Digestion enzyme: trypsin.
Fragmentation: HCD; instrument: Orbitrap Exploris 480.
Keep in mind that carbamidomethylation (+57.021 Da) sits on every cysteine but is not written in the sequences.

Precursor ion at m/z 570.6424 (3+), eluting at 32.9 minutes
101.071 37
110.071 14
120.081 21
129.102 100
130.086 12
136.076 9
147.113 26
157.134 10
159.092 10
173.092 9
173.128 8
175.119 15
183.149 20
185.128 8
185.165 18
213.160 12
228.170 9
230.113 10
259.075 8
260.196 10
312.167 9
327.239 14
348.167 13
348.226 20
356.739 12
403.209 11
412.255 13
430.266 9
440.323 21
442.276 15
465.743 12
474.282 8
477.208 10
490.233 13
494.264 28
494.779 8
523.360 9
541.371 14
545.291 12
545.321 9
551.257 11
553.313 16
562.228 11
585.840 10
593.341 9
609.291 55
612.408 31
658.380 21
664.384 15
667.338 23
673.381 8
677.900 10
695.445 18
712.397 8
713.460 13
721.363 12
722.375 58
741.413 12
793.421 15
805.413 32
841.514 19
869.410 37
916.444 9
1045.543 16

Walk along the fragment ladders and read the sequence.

At charge 3+, a precursor m/z of 570.6424 gives a neutral mass of 1708.905 Da.

y series (read from the C-terminus; start 19.018, water plus a proton):
y1 147.113: +128.095 = K
y2 260.196: +113.083 = L/I
y4 494.264: +234.068 = perhaps M(+15.99) + S (order unknown)
y5 609.291: +115.027 = D
y6 722.375: +113.084 = L/I
y7 869.410: +147.035 = M(+15.99)
Step from the last y ion to MH+: 840.50 = residues left unassigned

b ladder as read from the N-terminus, with a proton (1.007) as the base:
b2 228.170: +227.163 = perhaps K + V (order unknown)
b3 327.239: +99.069 = V
b4 440.323: +113.084 = L/I
b5 541.371: +101.048 = T
b6 612.408: +71.037 = A
b7 713.460: +101.052 = T
b8 841.514: +128.054 = Q

Combined: [227.163]VLTATQM[+15.9949]LD[234.068]LK. These steps give only the mass of each gap. Each L may be isoleucine.

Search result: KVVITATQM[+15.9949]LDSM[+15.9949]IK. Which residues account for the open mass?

227.163: KV, 227.163 by calculation
234.068: SM[+15.9949], 234.067 by calculation
Peptide mass: 1708.910 Da (calculated).

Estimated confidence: high, 99%
Peak labels: 129.102 [y1-H2O]; 722.375 [y6]; 609.291 [y5]; 101.071 [Imm-Q]; 869.410 [y7]; 805.413 [y7-CH4SO]; 612.408 [b6]; 494.264 [y4]; 147.113 [y1]; 440.323 [b4]; 658.380 [y6-CH4SO]; 348.226 [b7-H2O^2]; 841.514 [b8]; 695.445 [b7-H2O]; 541.371 [b5]; 327.239 [b3]; 713.460 [b7]; 490.233 [y8-H2O^2]; 412.255 [b8-H2O^2]; 130.086 [y1-NH3]; 545.291 [y5-CH4SO]; 260.196 [y2]; 523.360 [b5-H2O]; 228.170 [b2]; 430.266 [y4-CH4SO]; 494.779 [b9^2]